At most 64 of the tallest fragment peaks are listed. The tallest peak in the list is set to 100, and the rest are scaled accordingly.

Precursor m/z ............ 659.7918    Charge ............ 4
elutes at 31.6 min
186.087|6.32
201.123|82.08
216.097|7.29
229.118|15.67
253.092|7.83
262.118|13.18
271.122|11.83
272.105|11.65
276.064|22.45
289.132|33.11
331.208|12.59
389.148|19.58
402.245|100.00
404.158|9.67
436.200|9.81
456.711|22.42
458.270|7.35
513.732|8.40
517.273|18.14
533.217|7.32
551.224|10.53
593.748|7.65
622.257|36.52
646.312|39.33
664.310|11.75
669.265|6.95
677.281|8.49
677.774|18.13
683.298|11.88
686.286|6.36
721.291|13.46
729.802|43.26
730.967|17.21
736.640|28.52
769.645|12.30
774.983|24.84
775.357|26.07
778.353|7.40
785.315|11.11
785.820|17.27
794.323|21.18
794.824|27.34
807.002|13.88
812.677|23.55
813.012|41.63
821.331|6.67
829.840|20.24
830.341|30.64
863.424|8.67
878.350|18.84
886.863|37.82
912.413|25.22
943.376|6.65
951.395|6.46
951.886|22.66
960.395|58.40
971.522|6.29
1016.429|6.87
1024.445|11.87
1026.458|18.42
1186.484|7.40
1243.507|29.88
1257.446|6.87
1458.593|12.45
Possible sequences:
1) SIIDC(cam)KFNAESQGC(cam)NHEEDAGVR	99%
Calculated mass: 2635.1391 Da
Precursor error: -0.4 ppm
Share of listed intensity explained: 88%
Backbone bonds with an ion: 19 of 22
From protein: Lysyl oxidase homolog 2 (LOXL2, Q9Y4K0)
Protein positions: 401-423
Taxon: Homo sapiens
Neutral mass: 2635.138 Da
Assigned peaks: 402.25 y4 | 201.12 b2 | 960.40 y17²⁺ | 729.80 y13²⁺ | 813.01 y21³⁺ M+1 | 646.31 y6 | 886.86 y16²⁺ | 622.26 y11²⁺ | 289.13 int C(cam)K | 830.34 y15²⁺ M+1 | 1243.51 y11 | 736.64 y19³⁺ | 794.82 y14²⁺ M+1 | 775.36 y7 | 912.41 y8 | 774.98 y20³⁺ | 812.68 y21³⁺ | 951.89 y17-NH3²⁺ | 276.06 int DC(cam) | 456.71 y8²⁺ | 794.32 y14²⁺ | 829.84 y15²⁺ | 389.15 int IDC(cam) | 878.35 y16-NH3²⁺ | 1026.46 y9 | 517.27 y5 | 677.77 y12-NH3²⁺ | 785.82 y14-H2O²⁺ M+1 | 229.12 int ID | 721.29 y13-NH3²⁺ | 262.12 int FN | 331.21 y3 | 1458.59 y13 | 683.30 y18³⁺ | 1024.45 y18²⁺ | 785.32 y14-H2O²⁺ | 551.22 int DC(cam)KF | 436.20 int C(cam)KF | 404.16 int DC(cam)K | 677.28 y12-H2O²⁺ | 513.73 y9²⁺ | 593.75 y10²⁺ | 1186.48 y10 | 216.10 int SQ | 821.33 y15-NH3²⁺ | 951.40 y17-H2O²⁺ | 686.29 y12²⁺ | 186.09 int NA

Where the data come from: The sample was prepared from Homo sapiens. The sample: strain: MDA-MB-231; material: conditioned medium (secretome); method: SILAC, Q Exactive. Proteins were cut into peptides with trypsin. The technique used to fragment the peptides was HCD.